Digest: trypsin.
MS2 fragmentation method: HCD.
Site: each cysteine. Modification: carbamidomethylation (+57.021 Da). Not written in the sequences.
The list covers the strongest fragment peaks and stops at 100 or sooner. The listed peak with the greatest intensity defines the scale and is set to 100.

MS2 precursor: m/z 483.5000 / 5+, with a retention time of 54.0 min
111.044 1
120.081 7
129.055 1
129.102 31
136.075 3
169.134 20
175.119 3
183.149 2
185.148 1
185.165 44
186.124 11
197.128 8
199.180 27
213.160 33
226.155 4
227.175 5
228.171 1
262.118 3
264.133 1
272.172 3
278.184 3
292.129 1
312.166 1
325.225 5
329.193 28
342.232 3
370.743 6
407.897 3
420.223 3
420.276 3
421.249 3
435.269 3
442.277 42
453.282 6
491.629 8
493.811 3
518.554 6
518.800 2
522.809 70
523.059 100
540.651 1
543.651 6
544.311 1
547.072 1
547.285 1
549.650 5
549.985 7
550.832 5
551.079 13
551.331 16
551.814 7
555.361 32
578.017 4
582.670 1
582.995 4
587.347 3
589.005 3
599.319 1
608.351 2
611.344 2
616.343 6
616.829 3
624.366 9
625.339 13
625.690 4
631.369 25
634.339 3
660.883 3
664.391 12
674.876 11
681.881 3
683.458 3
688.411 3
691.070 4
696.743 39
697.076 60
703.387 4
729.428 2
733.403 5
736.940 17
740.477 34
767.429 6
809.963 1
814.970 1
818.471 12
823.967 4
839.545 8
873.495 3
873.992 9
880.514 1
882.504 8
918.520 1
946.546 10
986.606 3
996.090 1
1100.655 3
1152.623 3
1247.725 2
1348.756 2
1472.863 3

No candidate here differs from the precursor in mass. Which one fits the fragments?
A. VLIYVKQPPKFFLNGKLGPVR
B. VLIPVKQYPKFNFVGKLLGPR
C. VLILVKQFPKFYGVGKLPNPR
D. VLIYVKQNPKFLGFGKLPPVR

Option B: VLIPVKQYPKFNFVGKLLGPR. For the b and y ions, the match counts are 12 for A, 30 for B, 5 for C and 5 for D.

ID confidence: very likely
Assignments:
175.119 y1
272.172 y2
329.193 y3
442.277 y4
555.361 y5
278.184 y5++
683.458 y6
342.232 y6++
740.477 y7
370.743 y7++
839.545 y8
420.276 y8++
986.606 y9
493.811 y9++
1100.655 y10
550.832 y10++
1247.725 y11
624.366 y11++
688.411 y12++
1472.863 y13
736.940 y13++
491.629 y13+++
818.471 y14++
882.504 y15++
946.546 y16++
631.369 y16+++
996.090 y17++
664.391 y17+++
696.743 y18+++
213.160 b2
312.166 y3-NH3
809.963 y14-NH3++
873.992 y15-NH3++
185.165 a2
169.134 PV-CO internal
186.124 GK internal
197.128 PV internal
199.180 LI-CO internal
226.155 PK internal
227.175 LI internal
228.171 VK internal
262.118 FN internal
264.133 QY-CO internal
292.129 QY internal
325.225 PVK internal
420.223 KQY internal
453.282 PVKQ internal
616.343 PVKQY internal
634.339 PKFNF internal
733.403 PKFNFV internal
120.081 immonium F
136.075 immonium Y
697.076 y18+++ isotope